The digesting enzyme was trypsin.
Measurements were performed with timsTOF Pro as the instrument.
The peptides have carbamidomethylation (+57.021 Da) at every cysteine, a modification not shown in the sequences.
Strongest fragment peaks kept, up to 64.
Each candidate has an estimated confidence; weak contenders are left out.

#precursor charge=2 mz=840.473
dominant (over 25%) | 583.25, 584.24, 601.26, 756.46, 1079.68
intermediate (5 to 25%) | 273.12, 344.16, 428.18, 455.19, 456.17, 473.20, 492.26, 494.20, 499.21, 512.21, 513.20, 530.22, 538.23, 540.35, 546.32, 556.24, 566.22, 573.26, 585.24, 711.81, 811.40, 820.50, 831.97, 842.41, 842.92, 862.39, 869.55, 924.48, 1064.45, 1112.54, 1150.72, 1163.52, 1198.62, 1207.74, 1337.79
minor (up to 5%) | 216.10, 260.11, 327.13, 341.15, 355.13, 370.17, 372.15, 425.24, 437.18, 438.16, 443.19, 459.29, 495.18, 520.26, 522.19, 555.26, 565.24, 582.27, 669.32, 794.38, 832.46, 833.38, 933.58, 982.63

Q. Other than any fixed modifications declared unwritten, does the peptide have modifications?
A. No, none to report.

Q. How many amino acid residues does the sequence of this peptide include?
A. Peptide length = 17 residues.

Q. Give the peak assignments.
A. 459.29 [y4+], 546.32 [y5+ +S], 756.46 [y7+ +PI], 869.55 [y8+ +I], 982.63 [y9+ +I], 1079.68 [y10+ +P], 540.35 [y10++], 1150.72 [y11+ +A], 1207.74 [y12+ +G], 273.12 [b3+ +GTN], 344.16 [b4+ +A], 473.20 [b5+ +E], 530.22 [b6+ +G], 601.26 [b7+ +A], 811.40 [b9+ +PI], 924.48 [b10+ +I], 327.13 [b4-NH3+], 455.19 [b5-H2O+], 456.17 [b5-NH3+], 512.21 [b6-H2O+], 583.25 [b7-H2O+], 573.26 [a7+], 372.15 [NAEG internal]

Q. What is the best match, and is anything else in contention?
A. GTNAEGAPIIPISAQLK 0.99

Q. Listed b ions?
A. b3, b4, b5, b6, b7, b9 and b10.